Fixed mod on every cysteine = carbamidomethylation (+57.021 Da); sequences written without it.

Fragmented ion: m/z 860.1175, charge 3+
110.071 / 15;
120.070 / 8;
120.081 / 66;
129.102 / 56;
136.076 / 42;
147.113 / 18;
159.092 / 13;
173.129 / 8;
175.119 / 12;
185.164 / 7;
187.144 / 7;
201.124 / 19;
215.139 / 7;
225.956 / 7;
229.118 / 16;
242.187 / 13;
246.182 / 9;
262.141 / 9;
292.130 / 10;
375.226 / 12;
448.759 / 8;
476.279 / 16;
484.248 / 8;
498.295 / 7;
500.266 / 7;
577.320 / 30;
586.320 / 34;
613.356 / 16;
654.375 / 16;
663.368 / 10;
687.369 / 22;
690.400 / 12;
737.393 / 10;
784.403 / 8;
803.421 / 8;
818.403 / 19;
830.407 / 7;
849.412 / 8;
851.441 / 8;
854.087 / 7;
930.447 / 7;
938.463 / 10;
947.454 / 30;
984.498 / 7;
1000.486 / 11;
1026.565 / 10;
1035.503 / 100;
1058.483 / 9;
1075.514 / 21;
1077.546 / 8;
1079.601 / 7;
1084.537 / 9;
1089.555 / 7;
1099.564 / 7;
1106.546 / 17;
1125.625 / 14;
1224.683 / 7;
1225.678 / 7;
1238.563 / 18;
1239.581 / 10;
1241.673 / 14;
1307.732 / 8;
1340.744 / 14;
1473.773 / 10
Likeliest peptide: LKPSPELLFTDVYQEMTPNLDK (confidence 90%)
Mods: none; Chemical formula: C117H184N26O37S; Mass error: +10.5 ppm; Cleavages seen: 11 of 21; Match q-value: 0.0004; Order not fixed by the main ion series: L1-K2, P3-D11, P18-N19
Fragment matches:
120.081: imm. F
129.102: y1-H2O
136.076: imm. Y
586.320: y5
947.454: y8
687.369: y6
1075.514: y9
818.403: y7
147.113: y1
1238.563: y10
1241.673: b11
1340.744: b12
242.187: b2
375.226: y3
1058.483: y9-NH3
262.141: y2

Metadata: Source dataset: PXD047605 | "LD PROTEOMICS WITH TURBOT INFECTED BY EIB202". The analysed material came from Scophthalmus maximus. Sample details: material: liver lipid droplets; time: 48 hours post-injection; treatment: PBS injection (control). Protease used: trypsin. Setup: Q Exactive HF, HCD.